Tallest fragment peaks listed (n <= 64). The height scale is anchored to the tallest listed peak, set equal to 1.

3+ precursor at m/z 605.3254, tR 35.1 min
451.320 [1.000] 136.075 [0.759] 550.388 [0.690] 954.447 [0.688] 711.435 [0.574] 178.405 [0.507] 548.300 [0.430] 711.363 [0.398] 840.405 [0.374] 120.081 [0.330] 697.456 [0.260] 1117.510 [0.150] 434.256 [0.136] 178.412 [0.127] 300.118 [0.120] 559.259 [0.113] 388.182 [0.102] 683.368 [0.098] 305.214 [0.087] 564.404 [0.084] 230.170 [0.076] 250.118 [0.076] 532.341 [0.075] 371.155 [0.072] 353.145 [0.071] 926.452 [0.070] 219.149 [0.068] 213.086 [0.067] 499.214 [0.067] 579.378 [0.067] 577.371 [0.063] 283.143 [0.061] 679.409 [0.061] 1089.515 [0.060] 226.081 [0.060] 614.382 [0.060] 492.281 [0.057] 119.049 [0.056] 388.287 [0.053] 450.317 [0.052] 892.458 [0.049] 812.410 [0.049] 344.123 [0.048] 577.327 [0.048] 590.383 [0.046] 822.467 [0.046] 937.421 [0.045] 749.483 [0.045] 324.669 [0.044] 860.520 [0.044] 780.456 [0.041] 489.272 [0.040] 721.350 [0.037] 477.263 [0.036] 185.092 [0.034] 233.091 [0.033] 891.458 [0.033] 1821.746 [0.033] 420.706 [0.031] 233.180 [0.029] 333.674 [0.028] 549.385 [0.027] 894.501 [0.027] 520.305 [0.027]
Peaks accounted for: y1 = 451.320 | y2 = 550.388 | y3 = 697.456 | y4 = 860.520 | b1 = 434.256 | b2 = 548.300 | b3 = 711.363 | b4 = 840.405 | b5 = 954.447 | b6 = 1117.510 | b5-NH3 = 937.421 | a2 = 520.305 | a3 = 683.368 | a4 = 812.410 | a5 = 926.452 | a6 = 1089.515 | Imm-F = 120.081 | Imm-Y = 136.075 | tag ion = 305.214
Likeliest peptide: (tmtpro)-ENYENYFVK(tmtpro) (99%)
Chemical formula: C72[13C]14H126N14[15N]4O24 | Calculated monoisotopic mass: 1812.9543 Da | Precursor mass error: +0.0 ppm | Matched intensity: 62% | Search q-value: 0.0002 | Precursor neutral mass: 1812.954 Da | Order taken from the database: none

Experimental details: Organism of origin: Homo sapiens. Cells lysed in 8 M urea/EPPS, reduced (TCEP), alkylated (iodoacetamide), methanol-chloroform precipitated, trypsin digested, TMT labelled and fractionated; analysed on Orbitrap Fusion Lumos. The digesting enzyme was trypsin. Fragmentation was carried out by HCD, with Orbitrap Fusion Lumos as the instrument.